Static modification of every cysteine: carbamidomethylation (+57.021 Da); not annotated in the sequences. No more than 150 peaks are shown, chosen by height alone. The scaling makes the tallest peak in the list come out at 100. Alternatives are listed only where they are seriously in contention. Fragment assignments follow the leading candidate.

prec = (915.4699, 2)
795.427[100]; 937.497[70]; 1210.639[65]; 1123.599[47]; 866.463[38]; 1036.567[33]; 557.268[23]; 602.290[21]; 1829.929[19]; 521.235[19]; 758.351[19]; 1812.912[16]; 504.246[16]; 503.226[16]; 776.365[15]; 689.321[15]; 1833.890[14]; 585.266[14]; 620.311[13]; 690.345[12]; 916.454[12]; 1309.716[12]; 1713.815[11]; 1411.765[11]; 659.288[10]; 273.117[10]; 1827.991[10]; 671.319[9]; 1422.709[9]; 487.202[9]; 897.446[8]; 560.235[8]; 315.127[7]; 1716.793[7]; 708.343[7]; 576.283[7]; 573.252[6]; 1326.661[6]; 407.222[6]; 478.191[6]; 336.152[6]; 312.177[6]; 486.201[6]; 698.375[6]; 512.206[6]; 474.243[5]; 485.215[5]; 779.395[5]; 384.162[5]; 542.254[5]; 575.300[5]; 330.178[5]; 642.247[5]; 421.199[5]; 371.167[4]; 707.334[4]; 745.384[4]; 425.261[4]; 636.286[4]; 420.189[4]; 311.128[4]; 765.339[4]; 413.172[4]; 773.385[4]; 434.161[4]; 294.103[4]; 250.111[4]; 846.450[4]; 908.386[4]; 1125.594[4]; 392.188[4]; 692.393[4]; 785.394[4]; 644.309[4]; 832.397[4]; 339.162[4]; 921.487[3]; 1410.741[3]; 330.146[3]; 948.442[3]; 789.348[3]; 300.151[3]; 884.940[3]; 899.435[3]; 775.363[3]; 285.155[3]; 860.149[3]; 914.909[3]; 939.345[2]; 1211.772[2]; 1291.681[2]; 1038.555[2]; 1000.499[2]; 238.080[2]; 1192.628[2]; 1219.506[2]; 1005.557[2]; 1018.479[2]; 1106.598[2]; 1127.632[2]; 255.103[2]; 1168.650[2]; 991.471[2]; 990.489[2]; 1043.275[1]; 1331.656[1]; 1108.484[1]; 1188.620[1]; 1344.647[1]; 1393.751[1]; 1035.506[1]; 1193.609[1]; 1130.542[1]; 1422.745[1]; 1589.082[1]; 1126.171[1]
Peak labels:
  312.177 y2
  425.261 y3
  698.375 y5
  795.427 y6
  866.463 y7
  937.497 y8
  1036.567 y9
  1123.599 y10
  1210.639 y11
  1309.716 y12
  1410.741 y13
  273.117 b3
  420.189 b4
  521.235 b5
  620.311 b6
  707.334 b7
  1035.506 b11
  1192.628 y11-18
  1193.609 y11-17
  1291.681 y12-18
  255.103 b3-18
  503.226 b5-18
  602.290 b6-18
  689.321 b7-18
  776.365 b8-18
  1018.479 b11-17
  1829.929 prec
  336.152 SFT internal
Ranked matches:
1) ANSFTVSSVAAPSWLHR	0.99
Elemental formula: C82H124N24O24; Precursor mass error: +1.8 ppm; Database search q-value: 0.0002; From protein: Vigilin (HDLBP, Q00341); Residues: 361-377; Species: Homo sapiens; Order not shown by the fragments: A1-S3, S13-W14, H16-R17

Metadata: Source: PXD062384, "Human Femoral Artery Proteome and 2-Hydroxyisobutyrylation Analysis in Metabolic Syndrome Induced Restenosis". Sample origin: Homo sapiens. Digest: trypsin. Note that the instrument was timsTOF Pro. Fragment m/z values are singly charged equivalents where a charge could be assigned, and as recorded otherwise.